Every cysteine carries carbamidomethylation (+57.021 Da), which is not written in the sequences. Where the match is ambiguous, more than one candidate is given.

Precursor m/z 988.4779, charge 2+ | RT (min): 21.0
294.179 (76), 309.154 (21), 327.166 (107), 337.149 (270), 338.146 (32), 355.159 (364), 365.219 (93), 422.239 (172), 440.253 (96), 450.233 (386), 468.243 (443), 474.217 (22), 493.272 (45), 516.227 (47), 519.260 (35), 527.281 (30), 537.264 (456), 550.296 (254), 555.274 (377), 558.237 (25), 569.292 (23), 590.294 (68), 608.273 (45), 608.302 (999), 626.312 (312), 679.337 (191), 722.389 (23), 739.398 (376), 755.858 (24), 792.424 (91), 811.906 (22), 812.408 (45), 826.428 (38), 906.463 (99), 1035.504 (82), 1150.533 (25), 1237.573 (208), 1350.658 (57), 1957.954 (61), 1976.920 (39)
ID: VN[Ammonia-loss]GTISAISDENLEGQAFK
ID confidence: 0.70
Interpreted peaks: y2 294.179, a4 327.166, b4-H2O 337.149, b4 355.159, y3 365.219, b5-H2O 450.233, b5 468.243, y4 493.272, a6 527.281, b6-H2O 537.264, y5 550.296, b6 555.274, b7-H2O 608.302, b7 626.312, y6 679.337, b8 739.398, y7 792.424, b9 826.428, y8 906.463, y9 1035.504, y10 1150.533, y11 1237.573, y12 1350.658

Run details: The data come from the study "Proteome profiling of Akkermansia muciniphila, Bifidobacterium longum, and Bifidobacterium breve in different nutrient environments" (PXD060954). The biological material was derived from Akkermansia muciniphila ATCC BAA-835. Sample details: strain: ATCC BAA-835; treatment: monoculture; medium: BHI base medium; material: cell pellet; time: 24 h. The peptides result from digestion with trypsin. Spectrometer: timsTOF Pro.